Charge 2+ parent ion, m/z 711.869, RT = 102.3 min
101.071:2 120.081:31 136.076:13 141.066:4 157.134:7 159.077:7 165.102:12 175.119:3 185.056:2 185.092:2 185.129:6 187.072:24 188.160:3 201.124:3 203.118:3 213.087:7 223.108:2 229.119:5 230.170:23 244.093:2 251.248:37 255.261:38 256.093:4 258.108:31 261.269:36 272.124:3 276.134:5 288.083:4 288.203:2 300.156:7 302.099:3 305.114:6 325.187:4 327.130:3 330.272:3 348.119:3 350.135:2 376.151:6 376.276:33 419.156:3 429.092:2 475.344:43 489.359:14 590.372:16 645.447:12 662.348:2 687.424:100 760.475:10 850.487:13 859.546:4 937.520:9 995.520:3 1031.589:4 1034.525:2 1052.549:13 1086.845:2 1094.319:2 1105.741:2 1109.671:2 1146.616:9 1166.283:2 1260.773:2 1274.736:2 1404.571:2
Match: ADALDSYPDVK[+229.1629] (near certain, 99%)
Modifications: a TMT 6/10/11-plex tag on K11 | Calculated monoisotopic mass: 1421.7241 Da | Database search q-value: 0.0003 | Precursor neutral mass: 1421.723 Da | Order taken from the database: A1-D2
Identified fragments:
m/z 376.276: y1
m/z 475.344: y2
m/z 590.372: y3
m/z 687.424: y4
m/z 850.487: y5
m/z 937.520: y6
m/z 1052.549: y7
m/z 187.072: b2
m/z 258.108: b3
m/z 159.077: a2
m/z 157.134: int(AL-28)
m/z 185.092: int(PD-28)
m/z 185.129: int(AL)
m/z 201.124: int(LD-28)
m/z 213.087: int(PD)
m/z 229.119: int(LD)
m/z 300.156: int(DAL)
m/z 376.151: int(YPD)
m/z 136.076: imm(Y)
m/z 230.170: tag ion

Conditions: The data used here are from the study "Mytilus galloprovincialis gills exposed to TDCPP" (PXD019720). Material from Mytilus galloprovincialis was analysed. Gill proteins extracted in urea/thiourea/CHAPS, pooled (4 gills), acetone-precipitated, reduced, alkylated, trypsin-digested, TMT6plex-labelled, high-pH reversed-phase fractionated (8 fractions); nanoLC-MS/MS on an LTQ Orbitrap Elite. The sample: run type: fraction series; material: gills; mixed conditions: control, solvent control (acetone) and TDCPP 10 µg/L at 7 and 28 days; extract: high pH reversed-phase peptide fraction; fraction: fraction 1. Proteolysis: trypsin. Mass spectrometer used: LTQ Orbitrap Elite.